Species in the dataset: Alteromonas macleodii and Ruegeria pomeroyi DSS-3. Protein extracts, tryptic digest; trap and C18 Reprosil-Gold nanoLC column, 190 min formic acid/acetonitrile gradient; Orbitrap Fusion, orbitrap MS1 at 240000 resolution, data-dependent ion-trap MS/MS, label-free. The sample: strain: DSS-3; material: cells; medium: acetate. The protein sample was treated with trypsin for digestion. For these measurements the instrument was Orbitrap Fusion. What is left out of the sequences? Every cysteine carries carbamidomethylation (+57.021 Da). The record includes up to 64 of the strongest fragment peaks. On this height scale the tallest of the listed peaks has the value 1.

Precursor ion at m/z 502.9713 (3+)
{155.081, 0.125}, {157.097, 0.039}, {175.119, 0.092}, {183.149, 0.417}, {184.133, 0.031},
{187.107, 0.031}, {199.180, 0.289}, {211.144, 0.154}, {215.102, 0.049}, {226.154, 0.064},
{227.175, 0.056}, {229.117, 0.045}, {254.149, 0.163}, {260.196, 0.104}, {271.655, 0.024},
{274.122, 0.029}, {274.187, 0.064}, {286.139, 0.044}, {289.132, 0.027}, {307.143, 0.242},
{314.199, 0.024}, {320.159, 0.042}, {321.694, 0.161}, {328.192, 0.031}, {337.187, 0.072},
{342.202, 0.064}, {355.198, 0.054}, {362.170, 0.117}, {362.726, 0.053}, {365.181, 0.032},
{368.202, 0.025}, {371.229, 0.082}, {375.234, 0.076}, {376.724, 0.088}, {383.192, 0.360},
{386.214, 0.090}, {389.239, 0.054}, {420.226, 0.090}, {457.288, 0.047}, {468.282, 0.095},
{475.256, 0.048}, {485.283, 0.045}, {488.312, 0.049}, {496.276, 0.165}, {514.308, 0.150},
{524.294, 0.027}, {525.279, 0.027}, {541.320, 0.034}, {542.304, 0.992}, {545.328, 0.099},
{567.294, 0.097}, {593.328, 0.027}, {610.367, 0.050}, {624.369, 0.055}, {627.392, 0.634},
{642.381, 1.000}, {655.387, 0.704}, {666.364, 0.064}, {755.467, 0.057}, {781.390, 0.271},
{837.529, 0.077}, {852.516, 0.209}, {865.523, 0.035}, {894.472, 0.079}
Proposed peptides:
1. RAGTVGLPLPGVELK 0.99
Elemental formula: C68H119N19O19
Theoretical neutral mass: 1505.8930 Da
Cleavages seen: 9 of 14
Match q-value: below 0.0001
Protein match: Long-chain-fatty-acid--CoA ligase, putative (SPOA0282, Q5LKU7)
Location: 318-332
Taxon: Ruegeria pomeroyi
Peaks accounted for:
{155.081, 0.125} <int PG>, {157.097, 0.039} <int VG>, {175.119, 0.092} <?>, {183.149, 0.417} <int LP-CO>, {184.133, 0.031} <?>,
{187.107, 0.031} <?>, {199.180, 0.289} <?>, {211.144, 0.154} <int LP>, {215.102, 0.049} <?>, {226.154, 0.064} <?>,
{227.175, 0.056} <?>, {229.117, 0.045} <int VE>, {254.149, 0.163} <int PGV>, {260.196, 0.104} <y2>, {271.655, 0.024} <b6++>,
{274.122, 0.029} <?>, {274.187, 0.064} <?>, {286.139, 0.044} <int GVE>, {289.132, 0.027} <?>, {307.143, 0.242} <?>,
{314.199, 0.024} <?>, {320.159, 0.042} <?>, {321.694, 0.161} <y6++>, {328.192, 0.031} <?>, {337.187, 0.072} <?>,
{342.202, 0.064} <int VEL>, {355.198, 0.054} <?>, {362.170, 0.117} <?>, {362.726, 0.053} <?>, {365.181, 0.032} <?>,
{368.202, 0.025} <b4-H2O>, {371.229, 0.082} <y3-H2O>, {375.234, 0.076} <?>, {376.724, 0.088} <b8++>, {383.192, 0.360} <int PGVE>,
{386.214, 0.090} <b4>, {389.239, 0.054} <y3>, {420.226, 0.090} <?>, {457.288, 0.047} <a5>, {468.282, 0.095} <?>,
{475.256, 0.048} <?>, {485.283, 0.045} <b5>, {488.312, 0.049} <?>, {496.276, 0.165} <int PGVEL>, {514.308, 0.150} <a6>,
{524.294, 0.027} <b6-H2O>, {525.279, 0.027} <b6-NH3>, {541.320, 0.034} <?>, {542.304, 0.992} <b6>, {545.328, 0.099} <y5>,
{567.294, 0.097} <?>, {593.328, 0.027} <int PLPGVE>, {610.367, 0.050} <?>, {624.369, 0.055} <?>, {627.392, 0.634} <a7>,
{642.381, 1.000} <y6>, {655.387, 0.704} <b7>, {666.364, 0.064} <?>, {755.467, 0.057} <y7>, {781.390, 0.271} <?>,
{837.529, 0.077} <a9>, {852.516, 0.209} <y8>, {865.523, 0.035} <b9>, {894.472, 0.079} <?>